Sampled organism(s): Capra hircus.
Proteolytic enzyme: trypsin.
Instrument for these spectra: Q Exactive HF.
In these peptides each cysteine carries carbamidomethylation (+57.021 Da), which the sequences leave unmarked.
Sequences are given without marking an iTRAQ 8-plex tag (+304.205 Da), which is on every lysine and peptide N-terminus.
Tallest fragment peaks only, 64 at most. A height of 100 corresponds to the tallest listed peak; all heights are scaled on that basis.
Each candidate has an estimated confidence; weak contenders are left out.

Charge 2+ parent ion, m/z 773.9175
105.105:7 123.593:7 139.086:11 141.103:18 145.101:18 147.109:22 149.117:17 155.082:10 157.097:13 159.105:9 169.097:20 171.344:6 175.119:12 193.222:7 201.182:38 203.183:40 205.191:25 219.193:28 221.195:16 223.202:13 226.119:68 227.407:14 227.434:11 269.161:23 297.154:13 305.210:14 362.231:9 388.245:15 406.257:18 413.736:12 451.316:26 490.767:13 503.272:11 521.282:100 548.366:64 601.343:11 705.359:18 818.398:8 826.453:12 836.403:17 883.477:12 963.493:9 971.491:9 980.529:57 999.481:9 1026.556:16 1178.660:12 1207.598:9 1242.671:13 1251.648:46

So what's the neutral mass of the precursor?
1545.820 Da, the result of (m/z minus 1.00728) times 2.

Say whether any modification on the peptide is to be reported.
No reportable modification.

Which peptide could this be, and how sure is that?
TDPSMYPK
Confidence: confident
Runners-up: none in contention

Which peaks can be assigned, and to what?
451.32 [y_1] | 548.37 [y_2] | 1026.56 [y_6] | 406.26 [b_1] | 521.28 [b_2] | 705.36 [b_4] | 836.40 [b_5] | 999.48 [b_6] | 503.27 [b_2-18] | 818.40 [b_5-18] | 305.21 [tag ion]

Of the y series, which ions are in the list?
y1, y2 and y6.

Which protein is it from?
Beta-glucuronidase (GUSB, A0A452G8M2), residues 190 to 197 (other genes whose proteins hold it: 3).

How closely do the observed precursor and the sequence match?
The theoretical m/z is 773.9234, which gives an error of -7.6 ppm.

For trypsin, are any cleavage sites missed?
Missed sites: 0.